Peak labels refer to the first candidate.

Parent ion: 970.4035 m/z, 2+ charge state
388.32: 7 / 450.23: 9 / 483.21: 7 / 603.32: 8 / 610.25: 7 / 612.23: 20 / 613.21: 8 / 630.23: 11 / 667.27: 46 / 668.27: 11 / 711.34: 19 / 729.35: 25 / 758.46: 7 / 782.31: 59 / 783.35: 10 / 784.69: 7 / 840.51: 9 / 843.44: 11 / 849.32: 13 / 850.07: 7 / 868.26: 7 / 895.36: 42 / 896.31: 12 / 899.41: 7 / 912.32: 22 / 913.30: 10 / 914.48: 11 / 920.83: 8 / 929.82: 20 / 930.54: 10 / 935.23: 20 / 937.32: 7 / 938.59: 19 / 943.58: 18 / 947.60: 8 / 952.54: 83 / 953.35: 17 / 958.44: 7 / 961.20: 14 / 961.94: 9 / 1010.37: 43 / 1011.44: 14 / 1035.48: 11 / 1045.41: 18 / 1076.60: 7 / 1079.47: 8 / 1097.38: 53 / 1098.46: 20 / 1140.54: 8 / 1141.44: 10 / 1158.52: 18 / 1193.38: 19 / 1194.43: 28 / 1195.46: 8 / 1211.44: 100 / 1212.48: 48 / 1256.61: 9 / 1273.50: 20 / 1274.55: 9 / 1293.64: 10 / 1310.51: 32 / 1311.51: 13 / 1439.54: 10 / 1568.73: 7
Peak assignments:
y11	1211.44
y7	782.31
y10	1097.38
y11 13C	1212.48
y6	667.27
y9	1010.37
y8	895.36
y12	1310.51
y11-17	1194.43
b6	729.35
b8-18	912.32
b11	1273.50
b5-18	612.23
y10 13C	1098.46
b6-18	711.34
b10	1158.52
b9	1045.41
p-18^2+	961.20
y9 13C	1011.44
y12 13C	1311.51
y15^2+	849.32
y8 13C	896.31
b7	843.44
b5	630.23
y6 13C	668.27
b8-18 13C	913.30
y13	1439.54
y7 13C	783.35
b10-17	1141.44
b11 13C	1274.55
y4	450.23
y15-18^2+	840.51
y11-17 13C	1195.46
y10-18	1079.47
b5-18 13C	613.21
b10-18	1140.54
y14	1568.73
y14^2+	784.69
y5	610.25
b4-18	483.21
Proposed peptides:
* ELEEEVNSDLDGC(+57.02)M(+15.99)AGR, 99%
Modified residues: carbamidomethylation on C13 and oxidation on M14
Elemental formula: C75H122N22O34S2
Calculated monoisotopic mass: 1938.7935 Da
Mass error: -0.6 ppm
Explained intensity: 71%
Backbone bonds with an ion: 12 of 16
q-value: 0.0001
Protein: phosphoenolpyruvate carboxykinase (GTP) (CGI_10014916, K1QEA6)
Protein positions: 131-147
Neutral mass: 1938.792 Da
Stretches of unproven order: E1-L2, M14-R17

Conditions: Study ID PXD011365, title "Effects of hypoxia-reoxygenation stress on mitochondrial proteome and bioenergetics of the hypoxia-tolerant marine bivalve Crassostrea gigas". Sample source (organism): Magallana gigas. Experimental condition: material: gill mitochondria; extract: phosphoprotein-enriched mitochondrial proteins. Digestion enzyme: trypsin. Peptide fragmentation: CID. Low-resolution MS/MS; allow 0.5 m/z on fragment masses.